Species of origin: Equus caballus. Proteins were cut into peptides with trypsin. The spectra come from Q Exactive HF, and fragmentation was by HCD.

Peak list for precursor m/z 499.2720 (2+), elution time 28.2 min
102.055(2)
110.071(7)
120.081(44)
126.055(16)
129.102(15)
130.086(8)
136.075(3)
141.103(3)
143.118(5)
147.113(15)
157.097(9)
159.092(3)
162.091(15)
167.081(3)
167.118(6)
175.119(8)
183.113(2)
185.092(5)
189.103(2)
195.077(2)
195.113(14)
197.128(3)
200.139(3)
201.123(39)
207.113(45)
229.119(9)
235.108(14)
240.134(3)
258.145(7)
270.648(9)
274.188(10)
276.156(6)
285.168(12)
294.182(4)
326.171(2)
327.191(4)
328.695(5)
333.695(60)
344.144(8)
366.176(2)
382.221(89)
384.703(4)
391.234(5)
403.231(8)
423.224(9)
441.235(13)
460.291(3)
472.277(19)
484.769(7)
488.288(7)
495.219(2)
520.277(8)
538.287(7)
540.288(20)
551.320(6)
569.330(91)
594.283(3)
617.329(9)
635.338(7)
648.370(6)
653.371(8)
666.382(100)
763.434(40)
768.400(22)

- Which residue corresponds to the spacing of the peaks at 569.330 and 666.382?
  Peak-to-peak difference 97.052; matches proline (P), residue mass 97.053.

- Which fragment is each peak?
  102.055 (imm. E), 120.081 (imm. F), 129.102 (y1-H2O), 130.086 (y1-NH3), 147.113 (y1), 157.097 (int(SP-CO)), 167.081 (int(SP-H2O)), 167.118 (int(PP-CO)), 185.092 (int(SP)), 195.113 (int(PP)), 197.128 (int(PV)), 201.123 (int(VE-CO)), 207.113 (a2), 229.119 (int(VE)), 235.108 (b2), 258.145 (y2-H2O), 276.156 (y2), 285.168 (y5 2+), 294.182 (int(PPV)), 326.171 (int(PVE)), 333.695 (y6 2+), 382.221 (y7 2+), 391.234 (int(PPPV)), 423.224 (int(PPVE)), 472.277 (y4), 488.288 (int(PPPPV)), 520.277 (int(PPPVE)), 551.320 (y5-H2O), 569.330 (y5), 617.329 (int(PPPPVE)), 648.370 (y6-H2O), 666.382 (y6), 763.434 (y7)

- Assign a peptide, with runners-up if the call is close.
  {"FSPPPPVEK": "confident"}

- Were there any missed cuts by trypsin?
  No missed sites.

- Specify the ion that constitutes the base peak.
  m/z 666.382 corresponds to y6, i.e. the last 6 residues (PPPVEK), charge 1+.

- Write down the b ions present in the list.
  b2.